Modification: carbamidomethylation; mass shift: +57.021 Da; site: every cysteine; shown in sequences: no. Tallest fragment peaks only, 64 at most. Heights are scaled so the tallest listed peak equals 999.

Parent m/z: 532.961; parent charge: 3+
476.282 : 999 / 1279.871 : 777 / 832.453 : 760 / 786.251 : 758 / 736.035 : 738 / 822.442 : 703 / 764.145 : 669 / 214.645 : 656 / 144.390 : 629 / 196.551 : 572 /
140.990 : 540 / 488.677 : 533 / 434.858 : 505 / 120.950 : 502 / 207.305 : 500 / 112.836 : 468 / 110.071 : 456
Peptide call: HSILSQVGEGILSTR
Confidence in the match: toss-up, 60%
Alternatives: nothing close
Neutral mass: 1595.861 Da
Annotated peaks: 110.071 immonium H | 476.282 y4 | 822.442 b8 | 832.453 y8

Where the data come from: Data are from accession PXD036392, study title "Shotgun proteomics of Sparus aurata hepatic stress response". The sample material stems from Sparus aurata. Sample details: material: liver; trial: overcrowding; time: 54 days. The proteins underwent trypsin digestion. The instrument in this experiment was Q Exactive.